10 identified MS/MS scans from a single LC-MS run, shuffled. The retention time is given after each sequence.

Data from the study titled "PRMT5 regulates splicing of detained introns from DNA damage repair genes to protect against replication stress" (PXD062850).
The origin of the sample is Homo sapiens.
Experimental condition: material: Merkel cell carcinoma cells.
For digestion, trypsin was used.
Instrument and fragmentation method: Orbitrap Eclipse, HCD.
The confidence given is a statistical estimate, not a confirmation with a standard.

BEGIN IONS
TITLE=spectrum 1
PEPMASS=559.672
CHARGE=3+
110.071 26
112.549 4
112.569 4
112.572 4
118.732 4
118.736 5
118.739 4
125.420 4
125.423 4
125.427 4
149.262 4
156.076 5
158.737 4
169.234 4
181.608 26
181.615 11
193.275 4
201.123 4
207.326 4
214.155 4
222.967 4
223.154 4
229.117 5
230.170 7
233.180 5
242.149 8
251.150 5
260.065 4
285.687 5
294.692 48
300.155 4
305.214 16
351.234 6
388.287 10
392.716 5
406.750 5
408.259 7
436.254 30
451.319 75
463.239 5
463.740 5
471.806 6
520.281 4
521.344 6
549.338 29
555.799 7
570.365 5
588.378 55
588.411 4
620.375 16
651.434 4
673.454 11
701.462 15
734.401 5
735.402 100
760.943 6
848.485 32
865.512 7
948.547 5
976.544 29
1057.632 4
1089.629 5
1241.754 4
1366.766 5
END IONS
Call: (tmtpro)-MIADLQLHK(tmtpro)
Est. probability: 99%
Annotated peaks:
- 451.319: y1
- 588.378: y2
- 294.692: y2^2
- 701.462: y3
- 351.234: y3^2
- 471.806: y5^2
- 1057.632: y6
- 1241.754: y8
- 436.254: b1
- 549.338: b2
- 620.375: b3
- 735.402: b4
- 848.485: b5
- 976.544: b6
- 1089.629: b7
- 570.365: y2-18
- 406.750: y4-17^2
- 408.259: a1
- 521.344: a2
- 948.547: a6
- 201.123: internal DL-28
- 214.155: internal LQ-28
- 223.154: internal LH-28
- 229.117: internal DL
- 242.149: internal LQ
- 251.150: internal LH
- 300.155: internal IAD
- 110.071: imm. H
- 305.214: tag ion
RT (min): 40.7

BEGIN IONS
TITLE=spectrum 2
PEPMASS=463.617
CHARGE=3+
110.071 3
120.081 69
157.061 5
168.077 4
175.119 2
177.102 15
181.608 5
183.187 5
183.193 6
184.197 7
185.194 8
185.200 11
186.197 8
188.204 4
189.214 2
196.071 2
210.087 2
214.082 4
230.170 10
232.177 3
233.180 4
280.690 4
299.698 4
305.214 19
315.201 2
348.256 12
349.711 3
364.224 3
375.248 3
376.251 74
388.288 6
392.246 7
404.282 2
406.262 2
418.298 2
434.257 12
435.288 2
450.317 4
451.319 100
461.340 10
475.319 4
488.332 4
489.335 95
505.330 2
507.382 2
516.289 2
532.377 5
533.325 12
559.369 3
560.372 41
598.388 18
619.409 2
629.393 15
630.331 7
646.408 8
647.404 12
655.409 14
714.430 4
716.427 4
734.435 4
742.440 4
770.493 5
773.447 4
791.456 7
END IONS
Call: (tmtpro)-ALASSGFK(tmtpro)
Est. probability: 99%
Annotated peaks:
- 451.319: y1
- 598.388: y2
- 299.698: y2^2
- 655.409: y3
- 742.440: y4
- 376.251: b1
- 489.335: b2
- 560.372: b3
- 647.404: b4
- 734.435: b5
- 791.456: b6
- 629.393: b4-18
- 716.427: b5-18
- 773.447: b6-18
- 348.256: a1
- 461.340: a2
- 532.377: a3
- 619.409: a4
- 120.081: imm. F
- 305.214: tag ion
RT (min): 24.9

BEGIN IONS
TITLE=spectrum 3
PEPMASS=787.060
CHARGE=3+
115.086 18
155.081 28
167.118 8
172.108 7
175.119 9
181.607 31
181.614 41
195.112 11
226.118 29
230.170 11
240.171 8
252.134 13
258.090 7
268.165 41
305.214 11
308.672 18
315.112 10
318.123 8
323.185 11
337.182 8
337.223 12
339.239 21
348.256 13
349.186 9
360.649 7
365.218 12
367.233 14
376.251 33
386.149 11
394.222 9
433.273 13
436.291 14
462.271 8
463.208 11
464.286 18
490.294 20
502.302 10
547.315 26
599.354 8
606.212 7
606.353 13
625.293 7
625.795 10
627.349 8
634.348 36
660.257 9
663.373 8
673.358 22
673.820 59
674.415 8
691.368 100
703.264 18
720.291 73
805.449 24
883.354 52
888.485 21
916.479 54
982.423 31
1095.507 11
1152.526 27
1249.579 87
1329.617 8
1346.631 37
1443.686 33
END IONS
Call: (tmtpro)-AGGGSGPQPPPGLVYPC(cam)GAC(cam)R
Est. probability: 99%
Annotated peaks:
- 175.119: y1
- 463.208: y4
- 720.291: y6
- 360.649: y6^2
- 883.354: y7
- 982.423: y8
- 1095.507: y9
- 1152.526: y10
- 1249.579: y11
- 625.293: y11^2
- 1346.631: y12
- 673.820: y12^2
- 1443.686: y13
- 376.251: b1
- 433.273: b2
- 490.294: b3
- 547.315: b4
- 634.348: b5
- 691.368: b6
- 916.479: b8
- 318.123: y2-17
- 606.212: y5-17
- 703.264: y6-17
- 1329.617: y12-17
- 673.358: b6-18
- 348.256: a1
- 606.353: a5
- 663.373: a6
- 888.485: a8
- 155.081: internal GP
- 167.118: internal PP-28
- 195.112: internal PP
- 226.118: internal PQ
- 252.134: internal PPG
- 258.090: internal PC(cam)
- 268.165: internal PGL
- 315.112: internal PC(cam)G
- 349.186: internal PPPG
- 365.218: internal PPGL
- 367.233: internal PGLV
- 386.149: internal PC(cam)GA
- 462.271: internal PPPGL
- 464.286: internal PPGLV
- 627.349: internal PPGLVY
- 305.214: tag ion
RT (min): 27.9

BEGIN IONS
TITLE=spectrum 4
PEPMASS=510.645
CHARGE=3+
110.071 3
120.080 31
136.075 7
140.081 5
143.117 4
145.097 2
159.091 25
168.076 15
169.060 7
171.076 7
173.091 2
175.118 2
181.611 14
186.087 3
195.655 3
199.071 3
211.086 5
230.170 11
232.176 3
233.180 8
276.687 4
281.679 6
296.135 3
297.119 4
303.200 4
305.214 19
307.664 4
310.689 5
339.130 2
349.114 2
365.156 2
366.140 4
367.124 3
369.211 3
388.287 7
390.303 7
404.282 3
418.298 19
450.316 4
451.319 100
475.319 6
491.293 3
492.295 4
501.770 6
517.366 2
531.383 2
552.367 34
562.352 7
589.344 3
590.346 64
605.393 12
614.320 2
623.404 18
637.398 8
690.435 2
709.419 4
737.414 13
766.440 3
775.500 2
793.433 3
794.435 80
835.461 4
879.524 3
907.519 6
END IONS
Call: (tmtpro)-IGDFGLATK(tmtpro)
Est. probability: 99%
Annotated peaks:
- 451.319: y1
- 552.367: y2
- 276.687: y2^2
- 623.404: y3
- 418.298: b1
- 475.319: b2
- 590.346: b3
- 737.414: b4
- 794.435: b5
- 907.519: b6
- 605.393: y3-18
- 303.200: y3-18^2
- 775.500: y5-18
- 390.303: a1
- 562.352: a3
- 709.419: a4
- 766.440: a5
- 879.524: a6
- 145.097: internal AT-28
- 173.091: internal AT
- 120.080: imm. F
- 305.214: tag ion
RT (min): 45.8

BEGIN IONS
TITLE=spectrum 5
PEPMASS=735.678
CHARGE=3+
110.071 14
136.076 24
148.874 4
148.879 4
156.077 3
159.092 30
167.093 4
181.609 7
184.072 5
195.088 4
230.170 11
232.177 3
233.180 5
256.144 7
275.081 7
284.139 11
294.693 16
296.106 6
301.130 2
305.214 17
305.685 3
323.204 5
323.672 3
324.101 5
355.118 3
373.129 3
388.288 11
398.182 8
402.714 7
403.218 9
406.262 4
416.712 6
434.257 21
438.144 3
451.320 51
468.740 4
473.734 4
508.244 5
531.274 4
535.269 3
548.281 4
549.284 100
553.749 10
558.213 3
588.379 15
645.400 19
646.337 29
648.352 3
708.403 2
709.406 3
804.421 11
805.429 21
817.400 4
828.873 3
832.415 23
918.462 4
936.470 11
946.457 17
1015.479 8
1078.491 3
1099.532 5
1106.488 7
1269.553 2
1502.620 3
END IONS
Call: (tmtpro)-EDPWNC(cam)YMC(cam)GHK(tmtpro)
Est. probability: 99%
Annotated peaks:
- 451.320: y1
- 588.379: y2
- 294.693: y2^2
- 645.400: y3
- 323.204: y3^2
- 805.429: y4
- 403.218: y4^2
- 936.470: y5
- 468.740: y5^2
- 1099.532: y6
- 828.873: y10^2
- 434.257: b1
- 549.284: b2
- 646.337: b3
- 832.415: b4
- 946.457: b5
- 1106.488: b6
- 1269.553: b7
- 531.274: b2-18
- 406.262: a1
- 804.421: a4
- 918.462: a5
- 1078.491: a6
- 167.093: internal GH-28
- 195.088: internal GH
- 256.144: internal PW-28
- 275.081: internal NC(cam)
- 284.139: internal PW
- 296.106: internal C(cam)Y-28
- 301.130: internal WN
- 324.101: internal C(cam)Y
- 355.118: internal C(cam)GH
- 398.182: internal PWN
- 438.144: internal NC(cam)Y
- 558.213: internal PWNC(cam)
- 110.071: imm. H
- 136.076: imm. Y
- 159.092: imm. W
- 305.214: tag ion
RT (min): 30.1

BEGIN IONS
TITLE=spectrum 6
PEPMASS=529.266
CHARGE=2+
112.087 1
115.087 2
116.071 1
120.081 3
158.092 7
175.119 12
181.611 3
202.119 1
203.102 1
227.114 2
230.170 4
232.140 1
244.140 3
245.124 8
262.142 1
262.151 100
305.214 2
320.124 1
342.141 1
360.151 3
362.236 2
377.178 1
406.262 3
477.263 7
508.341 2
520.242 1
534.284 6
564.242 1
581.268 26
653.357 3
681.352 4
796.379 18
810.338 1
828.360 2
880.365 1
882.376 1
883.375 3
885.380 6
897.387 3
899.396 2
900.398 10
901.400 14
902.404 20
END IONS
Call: (tmtpro)-GDGFDSR
Est. probability: 99%
Annotated peaks:
- 175.119: y1
- 262.151: y2
- 377.178: y3
- 581.268: y5
- 362.236: b1
- 477.263: b2
- 534.284: b3
- 681.352: b4
- 796.379: b5
- 158.092: y1-17
- 244.140: y2-18
- 245.124: y2-17
- 360.151: y3-17
- 564.242: y5-17
- 653.357: a4
- 320.124: internal DGF
- 112.087: imm. R-17
- 120.081: imm. F
- 305.214: tag ion
RT (min): 9.3

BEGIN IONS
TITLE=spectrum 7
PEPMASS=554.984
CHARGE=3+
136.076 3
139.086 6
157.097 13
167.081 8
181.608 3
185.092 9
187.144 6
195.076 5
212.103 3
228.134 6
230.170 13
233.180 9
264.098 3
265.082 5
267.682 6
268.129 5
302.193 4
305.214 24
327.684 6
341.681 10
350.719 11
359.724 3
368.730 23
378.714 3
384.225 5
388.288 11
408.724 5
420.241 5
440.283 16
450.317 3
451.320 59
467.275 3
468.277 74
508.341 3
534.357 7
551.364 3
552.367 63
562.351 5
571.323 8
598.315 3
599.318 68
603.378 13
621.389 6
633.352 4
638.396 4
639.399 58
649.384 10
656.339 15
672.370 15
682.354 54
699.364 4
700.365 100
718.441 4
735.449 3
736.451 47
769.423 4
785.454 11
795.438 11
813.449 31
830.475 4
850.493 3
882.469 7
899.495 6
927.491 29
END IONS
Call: (tmtpro)-YMTLNPSTK(tmtpro)
Est. probability: 99%
Annotated peaks:
- 451.320: y1
- 552.367: y2
- 639.399: y3
- 736.451: y4
- 368.730: y4^2
- 850.493: y5
- 468.277: b1
- 599.318: b2
- 700.365: b3
- 813.449: b4
- 927.491: b5
- 534.357: y2-18
- 267.682: y2-18^2
- 621.389: y3-18
- 718.441: y4-18
- 359.724: y4-18^2
- 682.354: b3-18
- 795.438: b4-18
- 440.283: a1
- 571.323: a2
- 672.370: a3
- 785.454: a4
- 899.495: a5
- 157.097: internal PS-28
- 167.081: internal PS-18
- 185.092: internal PS
- 212.103: internal NP
- 228.134: internal LN
- 136.076: imm. Y
- 305.214: tag ion
RT (min): 29.4

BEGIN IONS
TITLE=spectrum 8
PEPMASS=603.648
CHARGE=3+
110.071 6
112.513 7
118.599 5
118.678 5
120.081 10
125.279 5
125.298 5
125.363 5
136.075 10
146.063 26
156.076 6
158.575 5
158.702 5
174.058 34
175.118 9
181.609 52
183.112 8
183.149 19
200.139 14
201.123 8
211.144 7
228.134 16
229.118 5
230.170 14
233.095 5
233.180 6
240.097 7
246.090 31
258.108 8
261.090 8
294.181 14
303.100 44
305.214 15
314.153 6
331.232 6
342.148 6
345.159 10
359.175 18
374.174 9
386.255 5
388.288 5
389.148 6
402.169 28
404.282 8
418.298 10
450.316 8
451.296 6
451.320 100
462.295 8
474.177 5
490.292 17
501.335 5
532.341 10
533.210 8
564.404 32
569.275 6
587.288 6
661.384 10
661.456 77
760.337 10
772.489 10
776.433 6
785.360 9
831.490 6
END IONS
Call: (ac)-MEVMNLMEQPIK(tmtpro)
Est. probability: 99%
Annotated peaks:
- 451.320: y1
- 564.404: y2
- 661.456: y3
- 331.232: y3^2
- 174.058: b1
- 303.100: b2
- 402.169: b3
- 533.210: b4
- 760.337: b6
- 772.489: y4-17
- 146.063: a1
- 374.174: a3
- 183.149: internal PI-28
- 200.139: internal NL-28
- 201.123: internal EV-28
- 211.144: internal PI
- 228.134: internal NL
- 229.118: internal EV
- 233.095: internal ME-28
- 240.097: internal EQ-18
- 246.090: internal MN
- 258.108: internal EQ
- 261.090: internal ME
- 345.159: internal VMN
- 359.175: internal MNL
- 389.148: internal MEQ
- 305.214: tag ion
RT (min): 80.3

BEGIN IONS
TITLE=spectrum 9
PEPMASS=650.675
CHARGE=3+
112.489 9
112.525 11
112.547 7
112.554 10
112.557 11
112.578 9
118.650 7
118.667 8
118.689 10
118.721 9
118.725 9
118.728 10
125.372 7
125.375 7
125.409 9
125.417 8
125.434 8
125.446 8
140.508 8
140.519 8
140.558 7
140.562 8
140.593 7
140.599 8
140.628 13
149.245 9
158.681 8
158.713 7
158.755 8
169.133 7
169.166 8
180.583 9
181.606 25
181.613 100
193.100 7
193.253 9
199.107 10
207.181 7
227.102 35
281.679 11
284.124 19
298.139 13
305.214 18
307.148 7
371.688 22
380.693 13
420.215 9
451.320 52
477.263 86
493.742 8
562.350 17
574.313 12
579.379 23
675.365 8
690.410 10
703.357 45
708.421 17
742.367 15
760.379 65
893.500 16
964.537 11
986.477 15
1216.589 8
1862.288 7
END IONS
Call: (tmtpro)-GDPEGPEAGGAEQK(tmtpro)
Est. probability: 99%
Annotated peaks:
- 451.320: y1
- 579.379: y2
- 708.421: y3
- 893.500: y6
- 964.537: y7
- 477.263: b2
- 574.313: b3
- 703.357: b4
- 760.379: b5
- 986.477: b7
- 562.350: y2-17
- 281.679: y2-17^2
- 690.410: y3-18
- 742.367: b5-18
- 675.365: a4
- 284.124: internal PEG
- 298.139: internal PEA
- 305.214: tag ion
RT (min): 10.8

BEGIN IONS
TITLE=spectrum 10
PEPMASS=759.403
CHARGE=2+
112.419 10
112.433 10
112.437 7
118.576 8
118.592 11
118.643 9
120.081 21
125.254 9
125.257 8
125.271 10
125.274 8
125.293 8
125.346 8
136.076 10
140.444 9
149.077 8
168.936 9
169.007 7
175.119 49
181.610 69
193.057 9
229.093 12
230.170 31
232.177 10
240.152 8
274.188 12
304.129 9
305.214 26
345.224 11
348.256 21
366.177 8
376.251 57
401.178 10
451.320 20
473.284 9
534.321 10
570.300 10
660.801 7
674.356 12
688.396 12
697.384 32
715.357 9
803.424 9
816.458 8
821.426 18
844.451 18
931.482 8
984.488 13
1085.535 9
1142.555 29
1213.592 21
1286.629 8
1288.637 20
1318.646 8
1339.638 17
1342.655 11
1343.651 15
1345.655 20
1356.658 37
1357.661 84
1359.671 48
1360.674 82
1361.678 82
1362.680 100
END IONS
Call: (tmtpro)-AGTYFSNQAVR
Est. probability: 99%
Annotated peaks:
- 175.119: y1
- 274.188: y2
- 345.224: y3
- 473.284: y4
- 674.356: y6
- 821.426: y7
- 984.488: y8
- 1085.535: y9
- 1142.555: y10
- 376.251: b1
- 534.321: b3
- 697.384: b4
- 844.451: b5
- 931.482: b6
- 570.300: y5-17
- 348.256: a1
- 816.458: a5
- 401.178: internal SNQA
- 120.081: imm. F
- 136.076: imm. Y
- 305.214: tag ion
RT (min): 18.5